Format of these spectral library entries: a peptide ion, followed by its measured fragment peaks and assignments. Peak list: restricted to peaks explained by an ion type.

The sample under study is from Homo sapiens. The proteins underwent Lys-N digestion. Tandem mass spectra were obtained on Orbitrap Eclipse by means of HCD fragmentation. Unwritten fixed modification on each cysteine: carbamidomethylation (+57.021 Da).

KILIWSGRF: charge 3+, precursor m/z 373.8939
120.080   173 "immonium F" | 159.091   999 "immonium W" | 318.155   103 "y5-NH3 2+" | 355.270   161 "b3" | 379.210   285 "y3"
440.363   179 "a4" | 466.239   986 "y4" | 468.356   135 "b4" | 652.320   215 "y5"
Conf.: 99%

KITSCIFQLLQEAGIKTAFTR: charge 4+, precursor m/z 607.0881
120.081   999 "immonium F" | 133.043   82 "immonium C(cam)" | 214.155   70 "QL-CO internal" | 242.150   145 "QL internal" | 242.184   55 "b2"
258.110   85 "QE internal" | 276.135   140 "FQ internal" | 371.193   107 "LQE internal" | 462.202   77 "ITSC internal" | 482.783   89 "y9 2+"
494.269   79 "y4" | 547.302   174 "y10 2+" | 590.298   308 "b5" | 595.313   220 "y5" | 602.328   174 "y11-H2O 2+"
602.824   332 "p-NH3 4+" | 611.332   248 "y11 2+" | 611.829   297 "y11 2+ iso1" | 667.873   530 "y12 2+" | 675.380   68 "a6"
685.369   60 "b6-H2O" | 703.376   457 "b6" | 723.415   201 "y6" | 724.417   328 "y13 2+" | 779.448   97 "y14-H2O 2+"
779.933   254 "y14-NH3 2+" | 788.445   125 "y14 2+" | 788.948   136 "y14 2+ iso1" | 850.454   194 "b7" | 861.979   89 "y15 2+"
893.523   226 "y8" | 964.552   255 "y9" | 978.512   132 "b8" | 1093.609   230 "y10" | 1221.660   141 "y11"
Conf.: 99%